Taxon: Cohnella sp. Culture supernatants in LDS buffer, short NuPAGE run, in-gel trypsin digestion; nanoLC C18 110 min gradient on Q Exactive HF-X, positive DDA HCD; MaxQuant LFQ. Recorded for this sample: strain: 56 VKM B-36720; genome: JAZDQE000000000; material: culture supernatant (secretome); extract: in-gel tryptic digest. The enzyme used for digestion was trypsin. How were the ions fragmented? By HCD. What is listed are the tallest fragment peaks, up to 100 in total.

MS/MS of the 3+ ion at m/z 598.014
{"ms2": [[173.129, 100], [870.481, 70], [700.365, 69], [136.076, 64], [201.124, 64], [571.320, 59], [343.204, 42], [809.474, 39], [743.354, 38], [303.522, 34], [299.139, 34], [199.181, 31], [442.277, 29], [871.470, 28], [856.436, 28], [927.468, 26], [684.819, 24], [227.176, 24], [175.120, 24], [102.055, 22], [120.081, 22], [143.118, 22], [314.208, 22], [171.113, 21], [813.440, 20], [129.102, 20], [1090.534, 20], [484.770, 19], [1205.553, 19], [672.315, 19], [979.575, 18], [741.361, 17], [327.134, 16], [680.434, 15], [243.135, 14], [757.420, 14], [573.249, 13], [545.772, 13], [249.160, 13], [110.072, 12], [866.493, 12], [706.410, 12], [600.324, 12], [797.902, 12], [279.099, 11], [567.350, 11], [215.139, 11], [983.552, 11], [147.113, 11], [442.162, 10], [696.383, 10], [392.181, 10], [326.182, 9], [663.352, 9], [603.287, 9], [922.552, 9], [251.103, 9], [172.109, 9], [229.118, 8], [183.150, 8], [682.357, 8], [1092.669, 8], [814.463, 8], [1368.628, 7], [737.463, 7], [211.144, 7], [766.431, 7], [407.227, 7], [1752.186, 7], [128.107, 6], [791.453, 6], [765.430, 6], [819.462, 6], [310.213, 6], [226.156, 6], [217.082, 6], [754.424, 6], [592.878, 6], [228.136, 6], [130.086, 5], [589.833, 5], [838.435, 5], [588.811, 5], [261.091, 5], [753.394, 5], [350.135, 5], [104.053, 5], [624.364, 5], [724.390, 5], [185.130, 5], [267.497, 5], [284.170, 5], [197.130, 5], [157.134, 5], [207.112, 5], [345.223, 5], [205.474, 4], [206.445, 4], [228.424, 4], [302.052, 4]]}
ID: PKDLLLEIGLEEVPAR
Assignment confidence: firm
Modifications: none; Precursor neutral mass: 1791.020 Da; Order not shown by the fragments: P1-K2, D3-L5, P14-A15
Identified fragments: y1 (175.120) | y3 (343.204) | y3++ (172.109) | y4 (442.277) | y5 (571.320) | y6 (700.365) | y7 (813.440) | y7++ (407.227) | y8 (870.481) | y9 (983.552) | b2 (226.156) | b5 (567.350) | b6 (680.434) | b7 (809.474) | b8 (922.552) | b9 (979.575) | b10 (1092.669) | y3-NH3 (326.182) | y6-H2O (682.357) | b7-H2O (791.453) | b14-NH3++ (765.430) | immonium E (102.055)
Further peaks fit a co-eluting peptide: SLLLYDYALAVC(+57.02)EHK (3+, m/z 598.98): y1 (147.113) | b2 (201.124) | y2 (284.170) | b3 (314.208) | y4 (573.249) | y5 (672.315) | y6 (743.354) | y7 (856.436) | y8 (927.468) | y9 (1090.534) | y11 (1368.628)